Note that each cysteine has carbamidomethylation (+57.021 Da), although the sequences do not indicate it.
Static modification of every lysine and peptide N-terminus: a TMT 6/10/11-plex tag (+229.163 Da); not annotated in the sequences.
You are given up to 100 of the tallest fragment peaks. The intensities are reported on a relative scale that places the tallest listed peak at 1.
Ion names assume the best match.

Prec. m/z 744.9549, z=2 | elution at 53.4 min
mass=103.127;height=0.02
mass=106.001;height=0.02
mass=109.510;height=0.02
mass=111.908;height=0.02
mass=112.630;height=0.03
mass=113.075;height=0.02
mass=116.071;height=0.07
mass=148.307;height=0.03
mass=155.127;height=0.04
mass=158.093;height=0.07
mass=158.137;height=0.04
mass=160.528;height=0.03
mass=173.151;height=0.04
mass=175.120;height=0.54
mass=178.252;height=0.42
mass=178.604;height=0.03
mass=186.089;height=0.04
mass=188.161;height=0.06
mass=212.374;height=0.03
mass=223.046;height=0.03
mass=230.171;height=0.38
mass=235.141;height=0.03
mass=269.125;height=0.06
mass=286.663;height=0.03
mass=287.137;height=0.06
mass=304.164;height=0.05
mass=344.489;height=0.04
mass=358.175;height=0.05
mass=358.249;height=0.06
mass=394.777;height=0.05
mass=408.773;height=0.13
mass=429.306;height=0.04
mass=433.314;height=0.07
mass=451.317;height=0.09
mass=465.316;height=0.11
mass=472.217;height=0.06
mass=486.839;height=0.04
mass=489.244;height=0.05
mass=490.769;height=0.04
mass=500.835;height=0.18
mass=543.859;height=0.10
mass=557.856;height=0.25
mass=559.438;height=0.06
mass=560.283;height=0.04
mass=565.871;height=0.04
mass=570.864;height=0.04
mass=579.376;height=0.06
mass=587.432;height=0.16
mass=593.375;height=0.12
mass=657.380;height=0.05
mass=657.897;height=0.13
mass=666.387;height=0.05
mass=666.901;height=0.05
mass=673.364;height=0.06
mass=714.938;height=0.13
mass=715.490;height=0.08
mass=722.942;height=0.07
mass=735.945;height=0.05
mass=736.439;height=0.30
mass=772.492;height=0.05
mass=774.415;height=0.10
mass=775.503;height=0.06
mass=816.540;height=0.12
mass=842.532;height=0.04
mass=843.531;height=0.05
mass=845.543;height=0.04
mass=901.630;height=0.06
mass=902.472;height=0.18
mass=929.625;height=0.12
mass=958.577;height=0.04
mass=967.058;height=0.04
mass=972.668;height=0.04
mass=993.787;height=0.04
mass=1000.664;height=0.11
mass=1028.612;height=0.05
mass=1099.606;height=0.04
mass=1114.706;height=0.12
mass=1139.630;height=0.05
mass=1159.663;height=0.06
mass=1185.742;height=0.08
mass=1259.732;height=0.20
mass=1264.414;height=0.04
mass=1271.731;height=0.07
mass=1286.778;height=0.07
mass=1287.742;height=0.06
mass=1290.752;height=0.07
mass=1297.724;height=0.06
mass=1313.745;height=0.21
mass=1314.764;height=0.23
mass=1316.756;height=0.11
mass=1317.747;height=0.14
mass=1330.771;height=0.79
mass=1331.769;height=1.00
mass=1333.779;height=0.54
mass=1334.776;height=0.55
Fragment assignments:
mz,ion
175.12,y1 +R
304.16,y2 +E
489.24,y4 +NA
560.28,y5 +A
673.36,y6 +L
774.42,y7 +T
902.47,y8 +Q
587.43,b1 +K
715.49,b2 +Q
816.54,b3 +T
929.63,b4 +L
465.32,b4²⁺
1000.66,b5 +A
500.84,b5²⁺
1114.71,b6 +N
557.86,b6²⁺
1185.74,b7 +A
593.38,b7²⁺
657.90,b8²⁺ +E
158.09,y1-NH3
287.14,y2-NH3
358.18,y3-NH3
472.22,y4-NH3
559.44,a1
901.63,a4
972.67,a5
735.95,prec-H2O²⁺
736.44,prec-NH3²⁺
230.17,tag ion
Likeliest peptide: KQTLANAER
Estimated confidence: very strong, 99%
PTMs: only the fixed ones | Theoretical neutral mass: 1487.8826 Da | Precursor mass error: +8.5 ppm | Share of listed intensity explained: 35% | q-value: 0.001 | Protein match: DNA mismatch repair protein MutS (mutS, Q24X61) | Species: Desulfitobacterium hafniense | Neutral mass: 1487.895 Da

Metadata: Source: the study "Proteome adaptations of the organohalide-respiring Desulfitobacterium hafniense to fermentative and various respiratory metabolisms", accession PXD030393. Taxon: Desulfitobacterium hafniense DCB-2. Sample conditions: strain: DCB-2; material: cells; extract: OFF-Gel peptide fraction; fraction: 11. Proteins were cut into peptides with trypsin. MS instrument: Orbitrap Fusion Lumos | fragmentation: HCD.